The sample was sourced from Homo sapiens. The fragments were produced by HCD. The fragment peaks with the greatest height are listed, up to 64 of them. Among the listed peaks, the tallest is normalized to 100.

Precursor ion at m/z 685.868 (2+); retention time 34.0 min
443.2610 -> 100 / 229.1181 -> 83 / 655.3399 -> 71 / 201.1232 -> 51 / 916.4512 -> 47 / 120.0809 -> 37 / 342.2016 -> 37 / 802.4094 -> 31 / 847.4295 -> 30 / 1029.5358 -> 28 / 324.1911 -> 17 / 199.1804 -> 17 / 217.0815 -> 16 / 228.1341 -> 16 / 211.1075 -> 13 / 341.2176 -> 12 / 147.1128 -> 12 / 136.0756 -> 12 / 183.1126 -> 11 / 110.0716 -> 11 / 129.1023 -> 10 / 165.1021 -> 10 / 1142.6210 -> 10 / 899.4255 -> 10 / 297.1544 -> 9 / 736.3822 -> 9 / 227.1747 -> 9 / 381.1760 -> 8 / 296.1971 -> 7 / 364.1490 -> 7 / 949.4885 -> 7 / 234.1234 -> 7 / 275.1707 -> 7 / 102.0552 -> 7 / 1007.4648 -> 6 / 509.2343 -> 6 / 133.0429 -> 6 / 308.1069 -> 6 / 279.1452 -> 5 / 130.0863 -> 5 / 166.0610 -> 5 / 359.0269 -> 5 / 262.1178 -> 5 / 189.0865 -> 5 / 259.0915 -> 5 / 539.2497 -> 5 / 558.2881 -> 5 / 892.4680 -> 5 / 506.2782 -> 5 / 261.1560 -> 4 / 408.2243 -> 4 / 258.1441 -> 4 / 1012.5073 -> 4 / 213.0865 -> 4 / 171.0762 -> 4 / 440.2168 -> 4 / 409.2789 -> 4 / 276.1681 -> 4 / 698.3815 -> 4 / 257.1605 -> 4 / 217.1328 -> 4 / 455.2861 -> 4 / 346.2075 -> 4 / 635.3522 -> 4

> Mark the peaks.
y1 +K 147.1128, y2 +Q 275.1707, y3 +A 346.2075, y4 +P 443.2610, y5 +D 558.2881, y6 +P 655.3399, y7 +F 802.4094, y8 +N 916.4512, y9 +I 1029.5358, y10 +I 1142.6210, b2 +EV 229.1181, b3 +I 342.2016, b4 +I 455.2861, y1-H2O 129.1023, y1-NH3 130.0863, y2-H2O 257.1605, y2-NH3 258.1441, y8-NH3 899.4255, y9-NH3 1012.5073, b2-H2O 211.1075, b3-H2O 324.1911, b6-H2O 698.3815, a1 102.0552, a2 201.1232, int II-CO 199.1804, int PD 213.0865, int II 227.1747, int IN 228.1341, int NF-CO 234.1234, int NF 262.1178, int PAQ 297.1544, int IIN 341.2176, int PDPA 381.1760, int PDPAQ 509.2343, imm(F) 120.0809

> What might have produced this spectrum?
EVIINFPDPAQK
Estimated probability: 0.99

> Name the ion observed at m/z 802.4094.
m/z: 802.4094 | Ion: y7 | Description: the last 7 residues (FPDPAQK), charge 1+

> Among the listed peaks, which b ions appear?
b2, b3 and b4.